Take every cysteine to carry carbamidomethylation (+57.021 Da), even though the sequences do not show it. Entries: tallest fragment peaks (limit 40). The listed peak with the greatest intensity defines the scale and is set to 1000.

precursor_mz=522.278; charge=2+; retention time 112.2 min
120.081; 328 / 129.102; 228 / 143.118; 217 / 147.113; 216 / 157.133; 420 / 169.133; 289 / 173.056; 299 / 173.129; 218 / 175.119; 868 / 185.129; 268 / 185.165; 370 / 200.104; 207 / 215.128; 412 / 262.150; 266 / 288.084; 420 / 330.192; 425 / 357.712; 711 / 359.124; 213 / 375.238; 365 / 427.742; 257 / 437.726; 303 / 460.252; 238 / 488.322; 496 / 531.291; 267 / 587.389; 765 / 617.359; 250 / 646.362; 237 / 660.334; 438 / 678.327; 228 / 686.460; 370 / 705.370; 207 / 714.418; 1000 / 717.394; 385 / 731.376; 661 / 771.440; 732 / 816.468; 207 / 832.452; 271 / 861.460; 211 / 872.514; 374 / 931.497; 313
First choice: AGALAEAGLDR
Assignment confidence: 99%
Next best: none
Molecular formula: C43H74N14O16
Monoisotopic mass: 1042.5407 Da
Matched intensity: 18%
Bond coverage: 6 of 10
Protein: GTP 3',8-cyclase 2 (moaA2, P9WJS1)
Location: 134-144
Precursor neutral mass: 1042.541 Da
Stretches of unproven order: A1-A3, G8-D10
What each peak is:
120.081; 328 "?" / 129.102; 228 "?" / 143.118; 217 "?" / 147.113; 216 "?" / 157.133; 420 "?" / 169.133; 289 "?" / 173.056; 299 "?" / 173.129; 218 "?" / 175.119; 868 "y1" / 185.129; 268 "?" / 185.165; 370 "?" / 200.104; 207 "b3" / 215.128; 412 "?" / 262.150; 266 "?" / 288.084; 420 "?" / 330.192; 425 "?" / 357.712; 711 "?" / 359.124; 213 "?" / 375.238; 365 "?" / 427.742; 257 "?" / 437.726; 303 "?" / 460.252; 238 "y4" / 488.322; 496 "?" / 531.291; 267 "y5" / 587.389; 765 "?" / 617.359; 250 "?" / 646.362; 237 "?" / 660.334; 438 "y6" / 678.327; 228 "?" / 686.460; 370 "?" / 705.370; 207 "?" / 714.418; 1000 "?" / 717.394; 385 "?" / 731.376; 661 "y7" / 771.440; 732 "?" / 816.468; 207 "?" / 832.452; 271 "?" / 861.460; 211 "?" / 872.514; 374 "?" / 931.497; 313 "?"
Likely also present: GDTGPELLSR, charge 2, m/z 522.77; its peaks: 173.056 -> b2 | 262.150 -> y2 | 375.238 -> y3 | 488.322 -> y4 | 714.418 -> y6 | 771.440 -> y7

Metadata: Derived from Mycobacterium tuberculosis H37Rv. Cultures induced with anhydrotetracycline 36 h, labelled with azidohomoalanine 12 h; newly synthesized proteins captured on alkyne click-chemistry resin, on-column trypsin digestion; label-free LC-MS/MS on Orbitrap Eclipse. The peptides come from proteins digested with trypsin. Data were collected on Orbitrap Eclipse.